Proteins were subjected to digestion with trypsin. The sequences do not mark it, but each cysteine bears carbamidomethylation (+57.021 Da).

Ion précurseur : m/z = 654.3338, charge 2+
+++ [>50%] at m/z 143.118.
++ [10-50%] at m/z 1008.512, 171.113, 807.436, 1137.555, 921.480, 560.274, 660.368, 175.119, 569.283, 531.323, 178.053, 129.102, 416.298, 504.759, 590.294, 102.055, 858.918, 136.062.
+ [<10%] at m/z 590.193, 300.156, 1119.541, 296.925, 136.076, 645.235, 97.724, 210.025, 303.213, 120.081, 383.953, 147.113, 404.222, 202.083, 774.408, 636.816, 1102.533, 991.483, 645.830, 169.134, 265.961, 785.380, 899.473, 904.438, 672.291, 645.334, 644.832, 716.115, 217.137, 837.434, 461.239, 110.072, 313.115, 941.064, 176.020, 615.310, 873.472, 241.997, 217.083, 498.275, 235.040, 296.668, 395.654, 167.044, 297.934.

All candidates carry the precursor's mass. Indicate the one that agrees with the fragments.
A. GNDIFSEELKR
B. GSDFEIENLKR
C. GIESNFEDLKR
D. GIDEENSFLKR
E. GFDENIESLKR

Option C. Matched b and y fragment ions: 3 for A, 3 for B, 15 for C, 6 for D and 3 for E.

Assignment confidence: 99%
Identified fragments: immonium E (102.055), immonium F (120.081), a2 (143.118), b2 (171.113), y1 (175.119), int(SN) (202.083), int(ES) (217.083), b3 (300.156), y2 (303.213), y6++ (404.222), y3 (416.298), y7++ (461.239), y8++ (504.759), y4 (531.323), y9-H2O++ (560.274), y9++ (569.283), p-H2O++ (645.334), p-H2O++ M+1 (645.830), y5 (660.368), y6 (807.436), y7 (921.480), y8-NH3 (991.483), y8 (1008.512), y9-H2O (1119.541), y9 (1137.555)